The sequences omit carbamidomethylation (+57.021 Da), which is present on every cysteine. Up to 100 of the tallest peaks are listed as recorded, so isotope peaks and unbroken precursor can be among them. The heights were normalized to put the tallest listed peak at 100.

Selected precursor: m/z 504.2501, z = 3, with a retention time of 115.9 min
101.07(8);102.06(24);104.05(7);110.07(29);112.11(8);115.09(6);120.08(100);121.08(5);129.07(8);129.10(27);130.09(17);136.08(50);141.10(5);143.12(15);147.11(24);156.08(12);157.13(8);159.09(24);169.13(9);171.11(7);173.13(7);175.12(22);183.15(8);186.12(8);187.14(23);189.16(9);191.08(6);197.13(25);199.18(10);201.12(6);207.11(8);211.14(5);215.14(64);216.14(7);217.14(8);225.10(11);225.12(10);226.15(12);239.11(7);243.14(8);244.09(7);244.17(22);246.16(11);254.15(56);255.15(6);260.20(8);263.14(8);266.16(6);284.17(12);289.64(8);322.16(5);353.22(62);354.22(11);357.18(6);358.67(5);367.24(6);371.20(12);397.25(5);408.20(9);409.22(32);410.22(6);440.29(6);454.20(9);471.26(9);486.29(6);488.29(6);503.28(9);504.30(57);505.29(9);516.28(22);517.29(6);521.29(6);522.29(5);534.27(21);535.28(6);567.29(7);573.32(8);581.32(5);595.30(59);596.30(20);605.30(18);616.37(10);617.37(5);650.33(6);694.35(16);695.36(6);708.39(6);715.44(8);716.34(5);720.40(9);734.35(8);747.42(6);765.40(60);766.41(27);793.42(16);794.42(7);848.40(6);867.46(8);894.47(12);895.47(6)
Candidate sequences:
* [Delta:H(2)C(2)]-INVYFNEAYSHK (prob. 90%)
Modifications: an acetaldehyde adduct on the N-terminus
Precursor error: +2.1 ppm
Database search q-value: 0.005
Measured neutral mass: 1509.728 Da
Residues whose order the peaks leave open: I1-N2, F5-N6
Assigned peaks: 147.11 y(1)+ | 284.17 y(2)+ | 371.20 y(3)+ | 534.27 y(4)+ | 605.30 y(5)+ | 734.35 y(6)+ | 254.15 b(2)+ | 353.22 b(3)+ | 516.28 b(4)+ | 129.10 y(1)-H2O+ | 130.09 y(1)-NH3+ | 266.16 y(2)-H2O+ | 716.34 y(6)-H2O+ | 358.67 y(6)-H2O++ | 112.11 a(1)+ | 226.15 a(2)+ | 102.06 E immonium | 110.07 H immonium | 120.08 F immonium | 136.08 Y immonium | 121.08 F immonium isotope | 255.15 b(2)+ isotope | 354.22 b(3)+ isotope

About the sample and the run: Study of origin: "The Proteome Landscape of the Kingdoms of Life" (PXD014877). Conditions of this sample: organism: Gallus gallus; fraction: high-pH fraction 7. Proteolysis: trypsin. Note that the data were acquired on Q Exactive with HCD fragmentation.